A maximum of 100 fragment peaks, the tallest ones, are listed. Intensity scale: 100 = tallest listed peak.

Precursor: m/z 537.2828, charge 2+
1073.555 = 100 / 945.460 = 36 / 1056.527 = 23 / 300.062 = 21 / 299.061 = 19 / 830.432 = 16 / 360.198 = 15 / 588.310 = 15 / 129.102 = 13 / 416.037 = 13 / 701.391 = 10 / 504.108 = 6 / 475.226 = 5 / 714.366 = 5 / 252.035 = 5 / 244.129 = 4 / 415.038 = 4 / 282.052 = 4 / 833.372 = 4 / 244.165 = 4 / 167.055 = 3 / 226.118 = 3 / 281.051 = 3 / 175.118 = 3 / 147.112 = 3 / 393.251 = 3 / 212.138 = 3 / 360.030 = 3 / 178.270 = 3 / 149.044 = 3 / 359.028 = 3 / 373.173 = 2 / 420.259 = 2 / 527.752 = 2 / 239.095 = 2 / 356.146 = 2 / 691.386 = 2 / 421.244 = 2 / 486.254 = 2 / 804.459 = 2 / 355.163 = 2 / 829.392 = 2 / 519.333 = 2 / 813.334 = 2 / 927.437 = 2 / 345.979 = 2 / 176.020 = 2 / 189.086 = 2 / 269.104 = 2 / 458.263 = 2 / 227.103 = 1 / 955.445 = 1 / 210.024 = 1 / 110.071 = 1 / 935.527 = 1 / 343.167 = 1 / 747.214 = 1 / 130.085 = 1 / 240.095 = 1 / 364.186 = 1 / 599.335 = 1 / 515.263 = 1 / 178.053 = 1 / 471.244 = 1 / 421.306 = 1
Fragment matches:
175.12 y1
226.12 b2-H2O
227.10 b2-NH3
244.13 b2
343.17 y3-NH3
355.16 b3-H2O
356.15 b3-NH3
360.20 y3
373.17 b3
458.26 a4
471.24 int(DEIL)
475.23 y4
486.25 b4
588.31 y5
599.34 b5
701.39 y6
714.37 b6
830.43 y7
945.46 y8
1073.56 precursor
Sequence: KDEILDGQR (99%)
Molecular formula: C44H76N14O17 | Monoisotopic mass: 1072.5513 Da | Matched intensity: 56% | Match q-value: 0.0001 | Source protein: Activating signal cointegrator 1 (Trip4, Q9QXN3) | Protein positions: 89-97 | Order not shown by the fragments: G7-Q8

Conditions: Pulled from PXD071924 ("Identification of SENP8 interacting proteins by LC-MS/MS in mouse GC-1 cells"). The sample was sourced from Mus musculus. Sample details: strain: GC-1 spermatogonial cell line; material: cell lysate; genotype: Flag-SENP8 overexpression; extract: anti-Flag immunoprecipitation, in-gel digest. Digestion was done with trypsin. These spectra were measured on Orbitrap Fusion Lumos. Charge deconvolution was applied to those fragments whose charge was readable.